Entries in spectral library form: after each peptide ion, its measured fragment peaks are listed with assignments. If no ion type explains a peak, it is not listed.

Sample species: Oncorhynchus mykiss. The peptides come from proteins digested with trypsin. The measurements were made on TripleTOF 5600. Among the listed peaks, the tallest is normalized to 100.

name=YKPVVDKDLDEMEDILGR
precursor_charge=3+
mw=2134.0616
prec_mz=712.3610
232.140 : 13 "y2+"
411.226 : 13 "internal-PVVD"
458.308 : 40 "y4+"
573.335 : 22 "y5+"
654.341 : 16 "internal-PVVDKD"
702.378 : 16 "b6+"
824.396 : 29 "y14++"
833.409 : 32 "y7+"
943.451 : 48 "b16-H2O++"
962.468 : 48 "y8+"
1077.505 : 32 "y9+"
1173.616 : 10 "b10+"
1190.575 : 35 "y10+"
1305.618 : 68 "y11+"
1433.706 : 19 "b12+"
1843.908 : 100 "y16+"
//
Probability correct: 99%

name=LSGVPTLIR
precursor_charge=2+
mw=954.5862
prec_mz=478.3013
201.124 : 7 "b2+"
240.134 : 10 "b3-H2O+"
258.144 : 8 "b3+"
288.205 : 1 "y2+"
312.189 : 2 "internal-PTL"
329.217 : 16 "a4+"
357.215 : 5 "b4+"
469.292 : 2 "prec-H2O++"
502.329 : 4 "y4+"
581.386 : 2 "y5-H2O+"
582.365 : 3 "y5-NH3+"
599.386 : 100 "y5+"
698.444 : 2 "y6+"
737.467 : 1 "y7-H2O+"
755.475 : 28 "y7+"
824.493 : 2 "y8-H2O+"
842.503 : 21 "y8+"
//
Probability correct: 99%

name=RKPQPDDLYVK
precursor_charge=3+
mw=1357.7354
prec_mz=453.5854
246.181 : 7 "y2+"
247.148 : 3 "b4-NH3++"
268.177 : 3 "b2-NH3+"
285.208 : 3 "b2+"
328.116 : 17 "internal-PDD"
361.694 : 3 "b6++"
409.242 : 7 "y3+"
425.217 : 5 "y7++"
441.200 : 7 "internal-PDDL"
447.911 : 6 "prec-NH3+++"
467.242 : 3 "b8-NH3++"
482.322 : 5 "a4+"
493.289 : 4 "b4-NH3+"
510.312 : 16 "b4+"
522.332 : 9 "y4+"
592.825 : 3 "y10-H2O++"
604.260 : 10 "internal-PDDLY"
606.813 : 5 "b10++"
637.358 : 7 "y5+"
722.399 : 5 "b6+"
734.384 : 16 "y6-H2O+"
752.389 : 10 "y6+"
819.407 : 4 "b7-H2O+"
820.396 : 7 "b7-NH3+"
837.423 : 14 "b7+"
849.436 : 34 "y7+"
933.472 : 4 "b8-NH3+"
950.505 : 17 "b8+"
1074.554 : 1 "y9+"
1096.542 : 1 "b9-NH3+"
1113.570 : 10 "b9+"
1358.741 : 100 "prec+"
//
Probability correct: 99%

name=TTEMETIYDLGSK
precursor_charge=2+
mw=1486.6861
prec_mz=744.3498
314.139 : 74 "b3-H2O+"
332.140 : 37 "b3+"
404.254 : 62 "y4+"
682.352 : 50 "y6+"
795.414 : 37 "y7+"
896.462 : 88 "y8+"
1025.528 : 49 "y9+"
1156.557 : 100 "y10+"
//
Probability correct: 99%

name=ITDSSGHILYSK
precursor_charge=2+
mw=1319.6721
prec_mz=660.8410
215.141 : 100 "b2+"
234.146 : 50 "y2+"
397.212 : 25 "y3+"
553.769 : 50 "y10++"
604.291 : 50 "y11++"
623.375 : 62 "y5+"
760.440 : 49 "y6+"
811.412 : 37 "b8+"
817.456 : 74 "y7+"
904.498 : 62 "y8+"
991.527 : 62 "y9+"
1106.536 : 74 "y10+"
1189.573 : 25 "y11-H2O+"
1207.605 : 50 "y11+"
//
Probability correct: 99%